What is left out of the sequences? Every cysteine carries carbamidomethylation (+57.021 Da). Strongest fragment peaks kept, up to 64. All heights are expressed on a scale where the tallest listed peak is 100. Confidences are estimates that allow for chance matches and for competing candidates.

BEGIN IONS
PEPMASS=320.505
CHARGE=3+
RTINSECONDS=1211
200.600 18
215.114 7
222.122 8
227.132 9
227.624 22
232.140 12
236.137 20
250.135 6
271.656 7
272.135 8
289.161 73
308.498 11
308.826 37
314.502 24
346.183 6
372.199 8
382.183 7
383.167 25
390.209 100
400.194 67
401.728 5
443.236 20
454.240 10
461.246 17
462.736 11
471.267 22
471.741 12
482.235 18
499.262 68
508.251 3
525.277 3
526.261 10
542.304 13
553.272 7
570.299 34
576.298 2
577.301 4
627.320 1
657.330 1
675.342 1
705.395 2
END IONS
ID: QRDVATGGR
Confidence: confident
Modifications: none; Matched intensity: 77%; Cleavages seen: 6 of 8; Neutral mass: 958.493 Da
Ion assignments:
ion	m/z
b3²⁺	200.600
y2-NH3	215.114
y5-H2O²⁺	222.122
y2	232.140
b4²⁺	250.135
y6-H2O²⁺	271.656
y3-NH3	272.135
y3	289.161
p-H2O³⁺	314.502
a3	372.199
b3-H2O	382.183
b3-NH3	383.167
y4	390.209
b3	400.194
y5-H2O	443.236
y5	461.246
a4	471.267
b4-NH3	482.235
b4	499.262
y6-H2O	542.304
b5-NH3	553.272
b5	570.299
y7-H2O	657.330
y7	675.342

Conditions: The protease here was trypsin. Recorded with HCD fragmentation (instrument: Orbitrap Exploris 480).